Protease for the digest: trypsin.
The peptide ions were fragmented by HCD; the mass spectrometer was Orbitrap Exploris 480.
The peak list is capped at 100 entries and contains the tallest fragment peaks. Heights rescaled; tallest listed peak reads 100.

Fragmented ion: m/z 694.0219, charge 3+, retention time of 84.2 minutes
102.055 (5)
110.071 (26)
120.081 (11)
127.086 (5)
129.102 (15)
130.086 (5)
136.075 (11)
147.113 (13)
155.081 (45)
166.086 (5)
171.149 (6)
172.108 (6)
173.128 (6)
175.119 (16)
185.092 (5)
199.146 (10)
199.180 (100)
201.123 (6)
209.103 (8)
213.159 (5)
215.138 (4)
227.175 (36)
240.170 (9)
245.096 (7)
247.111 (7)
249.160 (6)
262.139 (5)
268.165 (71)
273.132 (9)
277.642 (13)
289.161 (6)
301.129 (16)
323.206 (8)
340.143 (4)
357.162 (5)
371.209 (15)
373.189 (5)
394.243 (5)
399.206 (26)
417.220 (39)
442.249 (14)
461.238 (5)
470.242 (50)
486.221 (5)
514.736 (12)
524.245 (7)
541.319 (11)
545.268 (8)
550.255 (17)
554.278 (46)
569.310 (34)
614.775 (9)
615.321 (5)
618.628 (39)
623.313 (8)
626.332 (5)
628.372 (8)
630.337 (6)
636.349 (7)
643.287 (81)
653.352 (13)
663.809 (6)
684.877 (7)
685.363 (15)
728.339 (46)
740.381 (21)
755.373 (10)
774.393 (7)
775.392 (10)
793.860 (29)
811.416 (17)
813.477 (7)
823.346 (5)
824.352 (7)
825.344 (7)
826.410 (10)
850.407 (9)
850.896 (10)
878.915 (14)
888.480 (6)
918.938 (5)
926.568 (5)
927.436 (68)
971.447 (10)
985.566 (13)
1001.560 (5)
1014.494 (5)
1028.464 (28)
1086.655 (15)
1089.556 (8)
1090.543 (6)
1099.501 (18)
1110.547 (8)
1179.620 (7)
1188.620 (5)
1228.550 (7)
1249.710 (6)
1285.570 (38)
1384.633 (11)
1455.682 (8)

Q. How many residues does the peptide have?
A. The peptide has 21 residues.

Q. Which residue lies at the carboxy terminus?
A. Arginine (R).

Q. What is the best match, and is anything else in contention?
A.
- IIPGLMAVGEAGC[+57.0215]ASVHGANR (0.99)

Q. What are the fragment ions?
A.
E immonium	102.055
H immonium	110.071
PG-CO internal	127.086
PG internal	155.081
y1	175.119
a2	199.180
b2	227.175
IPG internal	268.165
y5²⁺	277.642
y2	289.161
GLMA internal	373.189
y4-H2O	399.206
y4	417.220
PGLMA internal	470.242
y9²⁺	486.221
y10²⁺	514.736
y11²⁺	550.255
y5	554.278
PGLMAV internal	569.310
y12²⁺	614.775
y19³⁺	618.628
y13²⁺	643.287
y6	653.352
y15²⁺	728.339
y7	740.381
y16²⁺	793.860
y8	811.416
y17²⁺	850.407
y18²⁺	878.915
y19-NH3²⁺	918.938
y19²⁺	927.436
y9	971.447
y10	1028.464
y11	1099.501
y12	1228.550
y13	1285.570
y14	1384.633
y15	1455.682